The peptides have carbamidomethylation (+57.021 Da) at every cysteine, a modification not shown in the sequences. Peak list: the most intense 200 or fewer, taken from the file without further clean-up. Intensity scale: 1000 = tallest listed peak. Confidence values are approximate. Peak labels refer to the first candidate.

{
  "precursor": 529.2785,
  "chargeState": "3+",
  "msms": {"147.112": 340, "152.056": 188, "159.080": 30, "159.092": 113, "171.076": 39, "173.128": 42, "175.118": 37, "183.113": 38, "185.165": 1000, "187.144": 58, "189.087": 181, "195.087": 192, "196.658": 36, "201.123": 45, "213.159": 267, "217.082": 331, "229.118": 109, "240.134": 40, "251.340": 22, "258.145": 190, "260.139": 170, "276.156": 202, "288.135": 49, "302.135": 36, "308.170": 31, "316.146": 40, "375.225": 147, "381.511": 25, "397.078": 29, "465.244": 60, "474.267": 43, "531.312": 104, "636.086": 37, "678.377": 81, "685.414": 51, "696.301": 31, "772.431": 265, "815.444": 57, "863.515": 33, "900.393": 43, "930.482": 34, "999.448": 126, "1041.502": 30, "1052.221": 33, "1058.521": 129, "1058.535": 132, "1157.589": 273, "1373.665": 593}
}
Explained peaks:
  147.112 y1
  276.156 y2
  375.225 y3
  531.312 y5
  678.377 y6
  815.444 y7
  465.244 y8 2+
  1058.521 y9
  1157.589 y10
  1373.665 y12
  213.159 b2
  258.145 y2-H2O
  1041.502 y9-NH3
  185.165 a2
  173.128 internal LS-CO
  183.113 internal LS-H2O
  189.087 internal SE-CO
  201.123 internal LS
  217.082 internal SE
  229.118 internal EV
Top hit: VLSEVENHFGVVEK
Certainty: confident, 99%
Could also be: none in contention
Molecular formula: C71H112N18O23; Explained intensity: 68%; Bonds covered: 10 of 13; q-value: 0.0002; Source protein: Probable pre-mRNA-splicing factor ATP-dependent RNA helicase mog-5 (mog-5, Q09530); Protein positions: 13-26; Organism: Caenorhabditis elegans

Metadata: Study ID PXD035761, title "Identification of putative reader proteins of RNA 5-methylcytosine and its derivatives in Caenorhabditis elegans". Taxon: Caenorhabditis elegans. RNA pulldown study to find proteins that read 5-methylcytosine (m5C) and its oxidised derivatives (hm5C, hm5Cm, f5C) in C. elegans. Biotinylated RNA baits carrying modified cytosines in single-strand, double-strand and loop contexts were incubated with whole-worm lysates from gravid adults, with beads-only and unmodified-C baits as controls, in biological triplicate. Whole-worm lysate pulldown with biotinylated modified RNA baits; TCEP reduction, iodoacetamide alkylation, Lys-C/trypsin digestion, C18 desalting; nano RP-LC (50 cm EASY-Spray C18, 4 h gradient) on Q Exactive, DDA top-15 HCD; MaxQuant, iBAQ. Sample conditions: material: whole worm lysate, RNA bait pulldown; time: gravid adult; medium: NGM plates with E. coli HB101. Digestion was done with trypsin. Analysis was carried out on Q Exactive. Peaks come from MaxQuant's processed lists, in which most multiply charged fragments are given as 1+.